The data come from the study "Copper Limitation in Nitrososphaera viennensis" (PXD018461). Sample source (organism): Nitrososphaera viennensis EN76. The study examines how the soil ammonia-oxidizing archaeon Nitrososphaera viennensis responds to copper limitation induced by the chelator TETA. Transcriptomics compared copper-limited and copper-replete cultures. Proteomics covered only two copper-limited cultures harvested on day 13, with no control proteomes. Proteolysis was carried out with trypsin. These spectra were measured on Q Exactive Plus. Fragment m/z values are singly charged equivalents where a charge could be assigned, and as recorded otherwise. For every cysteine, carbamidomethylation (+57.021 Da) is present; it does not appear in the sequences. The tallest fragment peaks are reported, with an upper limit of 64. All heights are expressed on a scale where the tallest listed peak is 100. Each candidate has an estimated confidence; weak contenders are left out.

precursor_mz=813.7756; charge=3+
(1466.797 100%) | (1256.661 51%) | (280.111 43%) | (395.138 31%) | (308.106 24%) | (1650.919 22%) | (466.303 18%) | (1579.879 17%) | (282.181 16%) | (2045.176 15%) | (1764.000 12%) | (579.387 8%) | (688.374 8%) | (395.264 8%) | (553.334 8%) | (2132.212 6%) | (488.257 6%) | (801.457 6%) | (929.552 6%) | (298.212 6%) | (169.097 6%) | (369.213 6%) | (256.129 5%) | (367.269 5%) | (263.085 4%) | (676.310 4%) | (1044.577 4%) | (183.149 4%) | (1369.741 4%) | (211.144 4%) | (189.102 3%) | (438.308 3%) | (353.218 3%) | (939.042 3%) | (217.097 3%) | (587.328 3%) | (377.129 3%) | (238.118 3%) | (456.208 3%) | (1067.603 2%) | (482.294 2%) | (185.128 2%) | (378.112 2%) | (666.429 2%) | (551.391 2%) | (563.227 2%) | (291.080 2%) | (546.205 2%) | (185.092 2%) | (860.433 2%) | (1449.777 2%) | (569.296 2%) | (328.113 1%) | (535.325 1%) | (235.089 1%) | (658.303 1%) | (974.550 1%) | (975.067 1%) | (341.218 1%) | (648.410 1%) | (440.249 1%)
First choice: CFSPALIALPLPDDKLTVGAANR 99%
Chemical formula: C109H179N29O32S
Theoretical neutral mass: 2438.2992 Da
Explained intensity: 90%
Protein: ADP-dependent (S)-NAD(P)H-hydrate dehydratase (nnrD, A0A060HFT7)
Taxon: Nitrososphaera viennensis
Precursor neutral mass: 2438.305 Da
Fragment matches:
y5	488.257
y6	587.328
y7	688.374
y8	801.457
y9	929.552
y10	1044.577
y12	1256.661
y13	1369.741
y14	1466.797
y15	1579.879
y16	1650.919
y17	1764.000
y18 2+	939.042
y20	2045.176
y21	2132.212
b2	308.106
b3	395.138
b5	563.227
b6	676.310
b8	860.433
y14-NH3	1449.777
b3-H2O	377.129
b6-H2O	658.303
a2	280.111
int PA	169.097
int LP-CO	183.149
int SP	185.092
int AL	185.128
int LP	211.144
int SPA-H2O	238.118
int SPA	256.129
int PAL	282.181
int ALI	298.212
int PDD	328.113
int SPAL	369.213
int PALI	395.264
int PDDK	456.208
int PALIA	466.303
int PDDKL	569.296
int PALIAL	579.387